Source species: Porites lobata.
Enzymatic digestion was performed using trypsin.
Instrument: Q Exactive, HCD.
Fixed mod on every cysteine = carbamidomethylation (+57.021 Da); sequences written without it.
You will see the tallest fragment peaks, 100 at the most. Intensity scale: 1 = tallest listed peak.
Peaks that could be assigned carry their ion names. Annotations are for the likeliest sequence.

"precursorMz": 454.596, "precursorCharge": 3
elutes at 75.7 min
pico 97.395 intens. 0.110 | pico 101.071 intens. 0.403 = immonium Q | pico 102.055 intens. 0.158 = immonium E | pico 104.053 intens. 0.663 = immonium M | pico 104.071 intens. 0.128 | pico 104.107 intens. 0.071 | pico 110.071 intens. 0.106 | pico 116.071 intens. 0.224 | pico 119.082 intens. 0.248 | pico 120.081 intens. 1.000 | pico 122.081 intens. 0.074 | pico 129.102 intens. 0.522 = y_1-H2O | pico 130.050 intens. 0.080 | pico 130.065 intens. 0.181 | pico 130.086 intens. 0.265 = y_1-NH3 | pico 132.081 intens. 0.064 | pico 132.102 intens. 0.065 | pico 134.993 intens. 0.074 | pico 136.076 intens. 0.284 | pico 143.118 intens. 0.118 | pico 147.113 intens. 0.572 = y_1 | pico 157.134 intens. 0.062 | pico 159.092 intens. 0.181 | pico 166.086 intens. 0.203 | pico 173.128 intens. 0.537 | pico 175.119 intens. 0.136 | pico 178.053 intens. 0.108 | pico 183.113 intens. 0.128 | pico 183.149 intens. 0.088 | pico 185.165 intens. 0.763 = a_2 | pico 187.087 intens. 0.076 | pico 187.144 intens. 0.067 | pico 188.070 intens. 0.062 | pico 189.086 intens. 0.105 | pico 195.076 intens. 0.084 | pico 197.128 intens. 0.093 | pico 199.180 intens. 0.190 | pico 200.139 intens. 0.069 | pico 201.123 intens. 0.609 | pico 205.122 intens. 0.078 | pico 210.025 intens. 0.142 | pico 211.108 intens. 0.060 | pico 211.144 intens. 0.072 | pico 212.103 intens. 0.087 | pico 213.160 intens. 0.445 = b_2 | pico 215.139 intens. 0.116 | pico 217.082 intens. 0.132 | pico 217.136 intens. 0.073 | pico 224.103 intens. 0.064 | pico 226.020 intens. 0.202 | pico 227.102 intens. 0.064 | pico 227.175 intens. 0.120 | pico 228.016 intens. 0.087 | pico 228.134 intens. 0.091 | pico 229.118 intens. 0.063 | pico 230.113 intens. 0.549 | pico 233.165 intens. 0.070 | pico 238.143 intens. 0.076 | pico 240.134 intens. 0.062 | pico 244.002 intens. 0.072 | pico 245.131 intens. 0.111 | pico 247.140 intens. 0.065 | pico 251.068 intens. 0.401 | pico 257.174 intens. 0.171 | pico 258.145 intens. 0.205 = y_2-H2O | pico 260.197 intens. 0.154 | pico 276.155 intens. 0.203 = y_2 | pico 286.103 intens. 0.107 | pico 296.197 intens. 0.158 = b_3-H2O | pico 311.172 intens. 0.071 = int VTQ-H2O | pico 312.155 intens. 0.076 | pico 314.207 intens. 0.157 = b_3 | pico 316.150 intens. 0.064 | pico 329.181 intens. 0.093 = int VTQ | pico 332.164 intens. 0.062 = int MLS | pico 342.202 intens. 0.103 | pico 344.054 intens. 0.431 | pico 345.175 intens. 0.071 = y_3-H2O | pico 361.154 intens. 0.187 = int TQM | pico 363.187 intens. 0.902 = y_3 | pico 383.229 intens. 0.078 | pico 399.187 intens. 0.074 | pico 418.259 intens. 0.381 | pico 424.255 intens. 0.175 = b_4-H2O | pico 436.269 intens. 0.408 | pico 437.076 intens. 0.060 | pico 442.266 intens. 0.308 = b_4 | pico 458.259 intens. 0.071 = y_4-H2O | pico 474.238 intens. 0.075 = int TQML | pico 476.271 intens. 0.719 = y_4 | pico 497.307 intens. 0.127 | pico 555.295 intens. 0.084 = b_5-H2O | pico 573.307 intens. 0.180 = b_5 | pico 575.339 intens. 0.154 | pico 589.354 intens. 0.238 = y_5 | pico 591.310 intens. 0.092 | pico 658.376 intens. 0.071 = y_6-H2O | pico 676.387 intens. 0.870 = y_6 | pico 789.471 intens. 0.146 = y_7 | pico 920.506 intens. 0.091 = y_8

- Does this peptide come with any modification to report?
  No modifications to list.

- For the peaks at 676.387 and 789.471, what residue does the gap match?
  It works out to 113.084, which fits leucine or isoleucine (L/I) (residue mass 113.084).

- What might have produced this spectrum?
  LVTQMLSLISEK - 99%

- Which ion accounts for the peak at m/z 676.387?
  The ion y_6 gives the peak at m/z 676.387; it corresponds to the last 6 residues (SLISEK), charge 1+.